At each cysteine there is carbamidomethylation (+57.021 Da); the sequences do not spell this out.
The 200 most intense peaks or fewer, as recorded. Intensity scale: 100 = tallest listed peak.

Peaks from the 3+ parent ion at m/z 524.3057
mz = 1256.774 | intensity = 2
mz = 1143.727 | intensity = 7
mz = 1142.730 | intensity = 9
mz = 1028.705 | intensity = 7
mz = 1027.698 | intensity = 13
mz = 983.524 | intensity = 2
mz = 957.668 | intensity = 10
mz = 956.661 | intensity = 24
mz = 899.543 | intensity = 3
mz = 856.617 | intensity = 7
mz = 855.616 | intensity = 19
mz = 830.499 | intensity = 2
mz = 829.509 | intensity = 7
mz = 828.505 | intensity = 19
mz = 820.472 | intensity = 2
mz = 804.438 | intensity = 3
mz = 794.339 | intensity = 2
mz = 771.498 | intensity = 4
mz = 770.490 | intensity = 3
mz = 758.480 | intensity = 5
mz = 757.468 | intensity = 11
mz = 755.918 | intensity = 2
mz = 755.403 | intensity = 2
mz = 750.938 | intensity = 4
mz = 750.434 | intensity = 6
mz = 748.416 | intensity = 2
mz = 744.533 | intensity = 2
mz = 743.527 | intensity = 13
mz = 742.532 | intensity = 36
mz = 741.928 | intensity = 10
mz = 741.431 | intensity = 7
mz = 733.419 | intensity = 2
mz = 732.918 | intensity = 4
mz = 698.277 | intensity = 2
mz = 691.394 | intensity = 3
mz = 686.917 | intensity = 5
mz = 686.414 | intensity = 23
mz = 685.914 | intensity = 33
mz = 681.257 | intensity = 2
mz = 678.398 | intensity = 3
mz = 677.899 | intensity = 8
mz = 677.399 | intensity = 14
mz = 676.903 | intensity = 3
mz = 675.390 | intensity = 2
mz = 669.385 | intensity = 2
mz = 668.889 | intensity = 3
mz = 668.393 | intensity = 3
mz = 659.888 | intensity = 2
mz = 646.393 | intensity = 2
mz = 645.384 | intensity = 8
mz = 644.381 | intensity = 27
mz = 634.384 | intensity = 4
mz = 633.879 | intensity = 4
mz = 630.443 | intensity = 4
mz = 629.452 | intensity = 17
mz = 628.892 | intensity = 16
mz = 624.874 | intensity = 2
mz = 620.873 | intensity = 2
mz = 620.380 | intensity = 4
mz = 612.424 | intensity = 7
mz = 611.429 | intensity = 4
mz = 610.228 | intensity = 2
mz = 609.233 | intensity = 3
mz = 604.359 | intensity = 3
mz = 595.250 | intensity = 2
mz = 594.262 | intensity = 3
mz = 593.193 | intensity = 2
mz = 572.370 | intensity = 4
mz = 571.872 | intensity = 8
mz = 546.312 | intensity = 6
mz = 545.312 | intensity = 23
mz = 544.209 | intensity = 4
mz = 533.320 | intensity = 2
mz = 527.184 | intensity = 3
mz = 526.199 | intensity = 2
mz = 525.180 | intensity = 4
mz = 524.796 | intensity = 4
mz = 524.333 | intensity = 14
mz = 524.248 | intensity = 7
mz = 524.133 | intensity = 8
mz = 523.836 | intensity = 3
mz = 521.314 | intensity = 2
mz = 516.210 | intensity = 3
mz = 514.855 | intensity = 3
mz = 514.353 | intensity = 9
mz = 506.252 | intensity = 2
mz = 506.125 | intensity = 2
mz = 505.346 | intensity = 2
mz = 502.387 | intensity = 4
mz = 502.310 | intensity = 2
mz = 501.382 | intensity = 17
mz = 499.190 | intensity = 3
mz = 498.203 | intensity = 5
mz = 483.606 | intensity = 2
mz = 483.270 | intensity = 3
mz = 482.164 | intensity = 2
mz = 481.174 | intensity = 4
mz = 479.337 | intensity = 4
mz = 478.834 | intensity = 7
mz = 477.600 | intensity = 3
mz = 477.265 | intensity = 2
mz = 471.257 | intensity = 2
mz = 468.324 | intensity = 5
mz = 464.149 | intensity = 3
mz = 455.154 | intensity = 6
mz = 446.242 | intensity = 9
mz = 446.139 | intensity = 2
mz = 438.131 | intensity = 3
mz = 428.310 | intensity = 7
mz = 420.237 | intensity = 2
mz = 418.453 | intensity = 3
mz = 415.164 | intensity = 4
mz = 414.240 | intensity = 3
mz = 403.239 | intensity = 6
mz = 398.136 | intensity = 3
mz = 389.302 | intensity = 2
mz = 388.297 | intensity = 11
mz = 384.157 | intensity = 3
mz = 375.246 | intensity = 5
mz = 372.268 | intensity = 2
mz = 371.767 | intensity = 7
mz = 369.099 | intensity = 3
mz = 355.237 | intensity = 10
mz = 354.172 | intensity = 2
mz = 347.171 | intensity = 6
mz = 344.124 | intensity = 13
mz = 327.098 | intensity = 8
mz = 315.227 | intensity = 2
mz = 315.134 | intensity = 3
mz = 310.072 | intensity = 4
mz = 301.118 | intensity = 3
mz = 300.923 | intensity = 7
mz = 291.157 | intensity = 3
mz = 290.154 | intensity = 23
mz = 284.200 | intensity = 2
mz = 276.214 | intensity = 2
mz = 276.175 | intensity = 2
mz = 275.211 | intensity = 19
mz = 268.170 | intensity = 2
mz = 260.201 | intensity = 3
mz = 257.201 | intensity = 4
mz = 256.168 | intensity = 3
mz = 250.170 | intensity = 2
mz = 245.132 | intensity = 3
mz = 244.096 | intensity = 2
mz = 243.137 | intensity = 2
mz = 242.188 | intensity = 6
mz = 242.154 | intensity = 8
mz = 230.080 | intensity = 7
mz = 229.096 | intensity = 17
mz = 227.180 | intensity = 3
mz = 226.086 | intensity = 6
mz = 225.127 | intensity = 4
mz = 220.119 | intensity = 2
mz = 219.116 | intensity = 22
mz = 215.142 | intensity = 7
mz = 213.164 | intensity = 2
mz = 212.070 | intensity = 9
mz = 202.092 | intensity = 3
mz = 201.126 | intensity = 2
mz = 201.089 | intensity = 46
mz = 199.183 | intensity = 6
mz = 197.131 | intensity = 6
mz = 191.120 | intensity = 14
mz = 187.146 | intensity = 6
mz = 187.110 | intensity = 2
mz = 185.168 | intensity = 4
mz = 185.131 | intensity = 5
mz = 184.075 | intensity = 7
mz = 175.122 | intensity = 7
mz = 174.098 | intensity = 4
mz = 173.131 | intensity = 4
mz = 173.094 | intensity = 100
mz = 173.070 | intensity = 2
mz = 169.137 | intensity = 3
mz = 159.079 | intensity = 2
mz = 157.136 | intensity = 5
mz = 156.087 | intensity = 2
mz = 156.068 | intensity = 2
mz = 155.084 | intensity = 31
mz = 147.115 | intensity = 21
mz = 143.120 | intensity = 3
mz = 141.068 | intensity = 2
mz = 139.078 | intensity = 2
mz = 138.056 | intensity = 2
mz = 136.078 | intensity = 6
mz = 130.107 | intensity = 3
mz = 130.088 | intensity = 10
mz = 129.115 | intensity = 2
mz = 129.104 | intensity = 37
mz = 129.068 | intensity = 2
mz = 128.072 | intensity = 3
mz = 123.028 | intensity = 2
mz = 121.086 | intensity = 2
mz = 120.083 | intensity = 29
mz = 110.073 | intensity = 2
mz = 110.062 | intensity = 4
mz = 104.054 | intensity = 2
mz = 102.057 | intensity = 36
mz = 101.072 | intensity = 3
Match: AENNDATILQLLKK
How sure: near certain
Close rivals: none close
Modified residues: none; Share of listed intensity explained: 55%; Cleavages seen: 13 of 13; Source protein: Tex family protein (RAK27_02240, A0AAW9K2F2); Species: Carnobacterium maltaromaticum; Measured neutral mass: 1569.895 Da
Peak identities: 101.072 = Q immonium, 102.057 = E immonium, 129.104 = y1-18, 130.088 = y1-17, 130.107 = y1-18 isotope, 147.115 = y1, 173.094 = a2, 174.098 = a2 isotope, 187.146 = internal-TI-28, 197.131 = internal-TI-18, 199.183 = internal-IL-28, 201.089 = b2, 202.092 = b2 isotope, 215.142 = internal-TI, 226.086 = internal-EN-18, 227.180 = internal-IL, 229.096 = internal-NN, 230.080 = internal-ND, 242.154 = internal-LQ, 242.188 = internal-LK, 244.096 = internal-EN, 257.201 = y2-18, 275.211 = y2, 276.214 = y2 isotope, 301.118 = internal-NDA, 315.134 = b3, 315.227 = y5^2, 344.124 = internal-NND, 355.237 = internal-ILQ, 371.767 = y6^2, 372.268 = y6^2 isotope, 388.297 = y3, 389.302 = y3 isotope, 415.164 = internal-NNDA, 428.310 = y7^2, 468.324 = internal-ILQL, 478.834 = y8^2, 479.337 = y8^2 isotope, 501.382 = y4, 502.387 = y4 isotope, 505.346 = y9-18^2, 514.353 = y9^2, 514.855 = y9^2 isotope, 516.210 = a5, 526.199 = b5-18, 527.184 = b5-17, 544.209 = b5, 571.872 = y10^2, 572.370 = y10^2 isotope, 620.380 = y11-17^2, 628.892 = y11^2, 676.903 = y12-18^2, 677.399 = y12-17^2, 677.899 = y12-17^2 isotope, 678.398 = y12-17^2 2nd isotope, 685.914 = y12^2, 686.414 = y12^2 isotope, 686.917 = y12^2 2nd isotope, 698.277 = b7-18, 741.431 = y13-18^2, 741.928 = y13-17^2, 742.532 = y6, 750.434 = y13^2, 750.938 = y13^2 isotope, 855.616 = y7, 856.617 = y7 isotope, 956.661 = y8, 957.668 = y8 isotope, 1027.698 = y9, 1028.705 = y9 isotope, 1142.730 = y10, 1143.727 = y10 isotope, 1256.774 = y11

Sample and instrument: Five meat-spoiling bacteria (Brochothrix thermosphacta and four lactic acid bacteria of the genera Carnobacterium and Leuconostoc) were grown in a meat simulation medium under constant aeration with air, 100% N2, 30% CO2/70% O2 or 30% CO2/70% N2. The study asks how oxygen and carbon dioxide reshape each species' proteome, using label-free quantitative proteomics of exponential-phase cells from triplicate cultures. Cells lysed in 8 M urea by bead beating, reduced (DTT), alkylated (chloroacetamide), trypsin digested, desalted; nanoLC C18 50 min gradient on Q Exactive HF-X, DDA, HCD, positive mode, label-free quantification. Protease for the digest: trypsin. Measured on Q Exactive HF-X (HCD).